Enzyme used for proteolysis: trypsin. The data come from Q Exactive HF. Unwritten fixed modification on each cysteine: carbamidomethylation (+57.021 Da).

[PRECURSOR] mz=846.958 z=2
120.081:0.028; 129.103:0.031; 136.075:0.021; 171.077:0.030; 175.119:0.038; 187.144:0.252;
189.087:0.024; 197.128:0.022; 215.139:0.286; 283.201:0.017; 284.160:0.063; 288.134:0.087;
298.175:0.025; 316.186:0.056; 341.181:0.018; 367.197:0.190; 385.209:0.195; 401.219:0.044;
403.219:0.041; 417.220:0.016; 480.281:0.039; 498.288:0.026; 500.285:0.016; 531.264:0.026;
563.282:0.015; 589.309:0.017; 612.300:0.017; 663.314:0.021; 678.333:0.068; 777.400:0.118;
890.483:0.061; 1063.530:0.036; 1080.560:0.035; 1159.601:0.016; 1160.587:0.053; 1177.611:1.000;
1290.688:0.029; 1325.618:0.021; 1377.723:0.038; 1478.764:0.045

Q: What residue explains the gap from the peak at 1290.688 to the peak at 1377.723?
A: The gap amounts to 87.035; the matching residue is serine (S) at residue mass 87.032.

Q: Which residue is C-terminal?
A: The residue is arginine (R).

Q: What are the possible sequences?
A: TITSIPW(kyn)IVFNNQR (0.90)

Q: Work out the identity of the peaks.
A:
175.12  y1
417.22  y3
531.26  y4
678.33  y5
777.40  y6
890.48  y7
1080.56  y8
1177.61  y9
589.31  y9(2+)
1290.69  y10
1377.72  y11
1478.76  y12
215.14  b2
316.19  b3
403.22  b4
1063.53  y8-17
1160.59  y9-17
197.13  b2-18
298.18  b3-18
385.21  b4-18
498.29  b5-18
187.14  a2
171.08  internal-TS-18
189.09  internal-TS
288.13  internal-PW(kyn)
401.22  internal-IPW(kyn)
500.29  internal-PW(kyn)IV
120.08  F immonium

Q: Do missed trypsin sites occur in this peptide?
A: Zero.